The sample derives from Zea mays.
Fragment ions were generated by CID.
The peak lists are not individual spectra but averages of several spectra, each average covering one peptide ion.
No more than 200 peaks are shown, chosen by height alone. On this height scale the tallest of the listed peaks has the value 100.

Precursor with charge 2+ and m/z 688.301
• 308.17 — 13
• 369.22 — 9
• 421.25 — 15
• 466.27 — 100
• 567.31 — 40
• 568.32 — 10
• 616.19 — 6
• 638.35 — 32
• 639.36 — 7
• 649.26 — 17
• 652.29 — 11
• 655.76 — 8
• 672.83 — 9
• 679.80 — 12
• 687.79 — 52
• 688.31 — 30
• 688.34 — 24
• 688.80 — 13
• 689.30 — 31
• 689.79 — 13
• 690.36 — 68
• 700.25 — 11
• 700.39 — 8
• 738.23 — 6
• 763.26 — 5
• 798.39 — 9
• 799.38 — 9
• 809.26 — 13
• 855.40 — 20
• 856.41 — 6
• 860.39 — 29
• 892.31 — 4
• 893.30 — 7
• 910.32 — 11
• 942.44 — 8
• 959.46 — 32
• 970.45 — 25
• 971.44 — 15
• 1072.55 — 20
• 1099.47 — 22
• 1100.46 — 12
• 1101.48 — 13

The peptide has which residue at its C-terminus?
Arginine (R).

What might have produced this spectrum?
EFEDGC(+57.02)ATPPPR [very strong]

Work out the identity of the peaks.
369.22  y3
466.27  y4
567.31  y5
638.35  y6
798.39  y7
855.40  y8
970.45  y9
1099.47  y10
738.23  b6
809.26  b7
910.32  b8
892.31  b8-H2O
679.80  prec-NH3++
568.32  y5 iso1
639.36  y6 iso1
856.41  y8 iso1
971.44  y9 iso1
1100.46  y10 iso1
1101.48  y10 iso2

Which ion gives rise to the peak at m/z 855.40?
The ion observed at m/z 855.40 is y8. It represents the last 8 residues (GCATPPPR), charge 1+.